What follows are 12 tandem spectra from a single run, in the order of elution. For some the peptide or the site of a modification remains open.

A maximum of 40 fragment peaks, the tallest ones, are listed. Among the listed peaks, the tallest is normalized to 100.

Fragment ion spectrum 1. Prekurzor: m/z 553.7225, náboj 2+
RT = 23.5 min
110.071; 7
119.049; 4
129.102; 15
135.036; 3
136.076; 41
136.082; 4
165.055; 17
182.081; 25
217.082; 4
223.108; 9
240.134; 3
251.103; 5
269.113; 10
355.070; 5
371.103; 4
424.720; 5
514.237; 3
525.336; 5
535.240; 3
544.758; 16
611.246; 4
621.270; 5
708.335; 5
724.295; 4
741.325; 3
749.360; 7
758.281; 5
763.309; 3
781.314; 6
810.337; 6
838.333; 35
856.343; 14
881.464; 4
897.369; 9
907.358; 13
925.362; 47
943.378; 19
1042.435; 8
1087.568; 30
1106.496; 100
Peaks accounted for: -
Candidate peptides: unidentified

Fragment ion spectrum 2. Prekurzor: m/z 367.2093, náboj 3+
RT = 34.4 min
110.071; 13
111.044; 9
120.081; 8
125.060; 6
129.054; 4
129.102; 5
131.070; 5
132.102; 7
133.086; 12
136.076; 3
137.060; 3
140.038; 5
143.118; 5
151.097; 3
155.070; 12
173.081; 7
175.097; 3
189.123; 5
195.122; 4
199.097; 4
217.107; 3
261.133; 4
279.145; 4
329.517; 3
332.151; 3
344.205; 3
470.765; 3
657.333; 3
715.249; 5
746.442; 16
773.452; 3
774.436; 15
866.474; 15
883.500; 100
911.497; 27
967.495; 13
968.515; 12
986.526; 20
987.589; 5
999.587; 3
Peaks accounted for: y1 = 132.102; y2 = 189.123; b5^2+ = 344.205; b6 = 774.436; b7 = 911.497; b8 = 968.515; b2-17^2+ = 120.081; a6 = 746.442; a7 = 883.500; imm(H) = 110.071
Candidate peptides: {"RVRFQSHGL": "likely"}

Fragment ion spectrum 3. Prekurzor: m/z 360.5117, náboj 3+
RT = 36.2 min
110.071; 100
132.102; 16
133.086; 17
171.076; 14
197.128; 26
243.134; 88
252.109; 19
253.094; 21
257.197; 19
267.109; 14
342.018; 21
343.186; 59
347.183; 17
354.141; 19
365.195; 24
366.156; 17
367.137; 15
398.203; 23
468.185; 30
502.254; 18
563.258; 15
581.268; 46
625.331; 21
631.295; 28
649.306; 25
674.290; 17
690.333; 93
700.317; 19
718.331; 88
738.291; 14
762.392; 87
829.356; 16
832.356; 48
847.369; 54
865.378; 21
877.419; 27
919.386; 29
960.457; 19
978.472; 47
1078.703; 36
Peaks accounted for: -
Candidate peptides: unknown

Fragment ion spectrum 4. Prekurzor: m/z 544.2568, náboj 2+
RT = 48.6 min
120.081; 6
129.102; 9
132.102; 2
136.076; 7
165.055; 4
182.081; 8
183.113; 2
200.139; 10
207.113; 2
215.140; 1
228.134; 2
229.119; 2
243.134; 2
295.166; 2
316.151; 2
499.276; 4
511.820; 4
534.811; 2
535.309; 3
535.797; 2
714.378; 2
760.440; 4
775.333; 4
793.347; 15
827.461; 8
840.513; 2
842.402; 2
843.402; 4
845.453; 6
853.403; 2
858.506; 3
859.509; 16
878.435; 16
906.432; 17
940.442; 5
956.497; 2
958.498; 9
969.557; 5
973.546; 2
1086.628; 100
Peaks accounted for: y1 = 182.081; y2 = 295.166; y7 = 853.403; y8 = 940.442; b7 = 793.347; b8 = 906.432; b5-18^2+ = 316.151; b7-18 = 775.333; a2 = 207.113; a8 = 878.435; imm(F) = 120.081; imm(Y) = 136.076
Candidate peptides: {"FSEREGSIY": "probable"}
Theoretical neutral mass: 1086.4982 Da

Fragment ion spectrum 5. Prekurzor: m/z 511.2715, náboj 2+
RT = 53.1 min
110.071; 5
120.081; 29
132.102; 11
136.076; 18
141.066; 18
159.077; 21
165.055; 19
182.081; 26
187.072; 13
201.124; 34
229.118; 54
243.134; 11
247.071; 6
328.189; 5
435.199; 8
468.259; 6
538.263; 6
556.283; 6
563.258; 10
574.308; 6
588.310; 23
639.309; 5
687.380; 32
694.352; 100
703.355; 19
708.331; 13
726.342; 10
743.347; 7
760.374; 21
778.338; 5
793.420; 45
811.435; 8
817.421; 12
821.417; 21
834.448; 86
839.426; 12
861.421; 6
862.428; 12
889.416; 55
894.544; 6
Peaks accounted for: y1 = 132.102; y4 = 468.259; y6 = 694.352; y7 = 793.420; b2 = 229.118; b3 = 328.189; y2-17 = 243.134; a2 = 201.124; internal PEAH = 435.199; internal PEAHQ = 563.258; imm(H) = 110.071
Candidate peptides: {"VEVPEAHQL": "likely"}

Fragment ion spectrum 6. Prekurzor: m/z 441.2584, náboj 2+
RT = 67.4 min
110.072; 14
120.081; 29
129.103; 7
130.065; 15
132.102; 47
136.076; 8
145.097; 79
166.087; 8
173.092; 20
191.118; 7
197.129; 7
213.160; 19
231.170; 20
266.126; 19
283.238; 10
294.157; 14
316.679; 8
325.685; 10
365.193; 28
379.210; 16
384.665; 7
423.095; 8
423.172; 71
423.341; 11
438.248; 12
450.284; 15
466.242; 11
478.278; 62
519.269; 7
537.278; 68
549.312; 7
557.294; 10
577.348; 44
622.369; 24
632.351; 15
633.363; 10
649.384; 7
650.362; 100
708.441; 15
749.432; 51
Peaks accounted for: -
Candidate peptides: no confident match

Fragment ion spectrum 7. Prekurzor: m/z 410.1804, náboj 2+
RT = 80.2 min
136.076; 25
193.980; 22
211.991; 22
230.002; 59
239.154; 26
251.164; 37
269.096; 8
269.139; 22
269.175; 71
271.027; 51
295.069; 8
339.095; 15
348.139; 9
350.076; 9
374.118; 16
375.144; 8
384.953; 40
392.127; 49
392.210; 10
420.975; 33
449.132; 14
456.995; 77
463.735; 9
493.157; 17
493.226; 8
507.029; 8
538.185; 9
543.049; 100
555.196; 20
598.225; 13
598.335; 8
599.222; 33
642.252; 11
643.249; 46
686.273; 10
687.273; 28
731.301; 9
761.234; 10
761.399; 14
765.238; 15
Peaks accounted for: -
Candidate peptides: unassigned

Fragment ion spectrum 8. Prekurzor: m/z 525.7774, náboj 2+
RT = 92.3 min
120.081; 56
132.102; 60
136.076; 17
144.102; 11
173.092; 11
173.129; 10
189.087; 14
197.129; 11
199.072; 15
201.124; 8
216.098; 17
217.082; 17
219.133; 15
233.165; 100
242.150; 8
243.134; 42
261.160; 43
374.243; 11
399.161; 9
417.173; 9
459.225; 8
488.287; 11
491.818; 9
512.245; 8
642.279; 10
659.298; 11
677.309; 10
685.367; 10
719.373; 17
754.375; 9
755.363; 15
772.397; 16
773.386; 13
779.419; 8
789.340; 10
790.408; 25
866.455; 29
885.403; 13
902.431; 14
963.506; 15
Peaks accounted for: y1 = 132.102; y6 = 677.309; b2 = 261.160; b3 = 374.243; b4 = 488.287; b7 = 790.408; y2-18 = 243.134; y6-18 = 659.298; b6-18 = 685.367; b7-18 = 772.397; b7-17 = 773.386; b8-17 = 902.431; a2 = 233.165; internal SE-28 = 189.087; internal SE-18 = 199.072; internal NT = 216.098; internal SE = 217.082; internal NTNS = 417.173; imm(F) = 120.081
Candidate peptides: {"FLINTNSEL": "probable"}
Theoretical neutral mass: 1049.5393 Da

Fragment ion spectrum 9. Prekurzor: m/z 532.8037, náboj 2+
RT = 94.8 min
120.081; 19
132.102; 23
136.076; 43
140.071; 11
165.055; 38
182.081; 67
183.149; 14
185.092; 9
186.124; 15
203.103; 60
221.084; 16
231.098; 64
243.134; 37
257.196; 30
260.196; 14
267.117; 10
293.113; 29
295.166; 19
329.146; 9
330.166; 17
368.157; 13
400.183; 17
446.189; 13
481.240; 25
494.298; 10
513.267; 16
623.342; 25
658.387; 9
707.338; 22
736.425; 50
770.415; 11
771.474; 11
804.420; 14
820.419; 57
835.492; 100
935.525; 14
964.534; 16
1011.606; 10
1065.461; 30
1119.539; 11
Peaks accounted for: y1 = 132.102; b2 = 231.098; b3 = 368.157; b4 = 481.240; b6 = 707.338; b7 = 820.419; a2 = 203.103
Candidate peptides: {"TEHIPEIIL": "probable"}
Theoretical neutral mass: 1063.5914 Da
Probable second peptide in the scan: TEVLESFKL (2+, m/z 533.30): y2 = 260.196; b3 = 330.166; y4 = 494.298; y5 = 623.342; y6 = 736.425; y7 = 835.492; y8 = 964.534

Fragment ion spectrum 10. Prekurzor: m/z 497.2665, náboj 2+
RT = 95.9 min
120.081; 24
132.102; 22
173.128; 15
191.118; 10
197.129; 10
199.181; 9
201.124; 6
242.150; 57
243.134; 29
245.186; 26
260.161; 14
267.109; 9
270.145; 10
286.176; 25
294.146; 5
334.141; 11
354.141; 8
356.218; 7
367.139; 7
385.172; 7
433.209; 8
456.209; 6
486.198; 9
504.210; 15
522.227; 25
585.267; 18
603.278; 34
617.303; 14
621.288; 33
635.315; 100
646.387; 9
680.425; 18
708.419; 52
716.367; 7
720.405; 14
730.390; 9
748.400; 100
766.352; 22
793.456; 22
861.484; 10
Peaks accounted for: y1 = 132.102; y2 = 260.161; b3 = 334.141; b6 = 621.288; y2-18 = 242.150; y2-17 = 243.134; y3-17 = 356.218; b5-18 = 504.210; b6-18 = 603.278; b7-18 = 716.367; a2 = 191.118; imm(F) = 120.081
Candidate peptides: {"FADSTVLQL": "confident"}
Theoretical neutral mass: 992.5179 Da

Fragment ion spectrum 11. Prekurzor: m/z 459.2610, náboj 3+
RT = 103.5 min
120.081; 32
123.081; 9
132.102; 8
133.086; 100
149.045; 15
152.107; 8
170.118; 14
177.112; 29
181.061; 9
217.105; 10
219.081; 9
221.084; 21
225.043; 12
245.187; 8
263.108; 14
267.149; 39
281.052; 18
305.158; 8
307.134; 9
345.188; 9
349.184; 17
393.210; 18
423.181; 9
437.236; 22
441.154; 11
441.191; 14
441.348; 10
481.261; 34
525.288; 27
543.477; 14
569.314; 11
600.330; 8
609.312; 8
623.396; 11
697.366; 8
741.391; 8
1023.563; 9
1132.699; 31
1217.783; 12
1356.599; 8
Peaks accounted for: -
Candidate peptides: unassigned

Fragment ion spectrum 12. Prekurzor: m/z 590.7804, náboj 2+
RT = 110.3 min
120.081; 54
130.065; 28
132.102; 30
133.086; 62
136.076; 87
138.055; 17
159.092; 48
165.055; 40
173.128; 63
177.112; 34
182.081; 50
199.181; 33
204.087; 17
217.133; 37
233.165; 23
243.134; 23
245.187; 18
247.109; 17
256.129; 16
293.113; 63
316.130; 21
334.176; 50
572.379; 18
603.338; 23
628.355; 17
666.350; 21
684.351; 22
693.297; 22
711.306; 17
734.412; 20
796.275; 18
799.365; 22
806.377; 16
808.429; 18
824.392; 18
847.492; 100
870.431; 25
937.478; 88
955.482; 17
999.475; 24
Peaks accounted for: -
Candidate peptides: unknown

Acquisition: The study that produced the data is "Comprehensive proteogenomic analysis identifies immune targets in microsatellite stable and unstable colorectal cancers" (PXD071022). Organism: Homo sapiens. Conditions of this sample: material: primary tumor tissue (colon); clinical group: colorectal adenocarcinoma; extract: HLA class I peptides (W6/32 immunoprecipitation). Protease treatment was omitted before the peptides were measured. Run on Orbitrap Ascend.